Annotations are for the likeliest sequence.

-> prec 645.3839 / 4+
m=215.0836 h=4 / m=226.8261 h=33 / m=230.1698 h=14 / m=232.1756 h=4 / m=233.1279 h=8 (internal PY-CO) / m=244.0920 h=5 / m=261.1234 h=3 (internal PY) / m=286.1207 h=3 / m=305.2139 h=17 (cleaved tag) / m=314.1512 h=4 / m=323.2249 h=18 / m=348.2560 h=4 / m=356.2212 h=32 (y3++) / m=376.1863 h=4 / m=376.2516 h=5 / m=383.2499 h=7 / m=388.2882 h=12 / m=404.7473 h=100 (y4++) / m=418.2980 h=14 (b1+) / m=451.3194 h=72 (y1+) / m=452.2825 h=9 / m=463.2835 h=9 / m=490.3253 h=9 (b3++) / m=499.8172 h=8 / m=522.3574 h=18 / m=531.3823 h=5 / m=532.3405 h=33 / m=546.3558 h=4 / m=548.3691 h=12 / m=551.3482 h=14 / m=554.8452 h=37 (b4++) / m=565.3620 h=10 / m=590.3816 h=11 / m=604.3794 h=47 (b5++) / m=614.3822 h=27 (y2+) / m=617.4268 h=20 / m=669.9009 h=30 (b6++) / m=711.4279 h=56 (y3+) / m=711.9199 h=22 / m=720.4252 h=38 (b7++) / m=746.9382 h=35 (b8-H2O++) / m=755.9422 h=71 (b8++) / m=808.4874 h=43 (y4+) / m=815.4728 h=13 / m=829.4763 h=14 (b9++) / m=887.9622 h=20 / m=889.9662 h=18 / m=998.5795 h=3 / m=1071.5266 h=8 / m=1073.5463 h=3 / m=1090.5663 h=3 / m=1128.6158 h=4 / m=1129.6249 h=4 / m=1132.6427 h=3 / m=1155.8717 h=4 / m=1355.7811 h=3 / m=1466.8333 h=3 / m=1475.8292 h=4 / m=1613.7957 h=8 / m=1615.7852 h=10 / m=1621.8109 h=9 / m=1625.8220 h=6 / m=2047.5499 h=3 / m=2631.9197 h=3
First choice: (tmtpro)-LK(tmtpro)EEVMTAFIPPYK(tmtpro), probability 99%
Molecular formula: C103[13C]21H199N19[15N]6O30S
Precursor mass error: +0.1 ppm
Cleavages seen: 12 of 13
Measured neutral mass: 2577.506 Da
Stretches of unproven order: K2-E3

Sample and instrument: The protein sample was treated with trypsin for digestion. Instrument of acquisition: Orbitrap Fusion Lumos.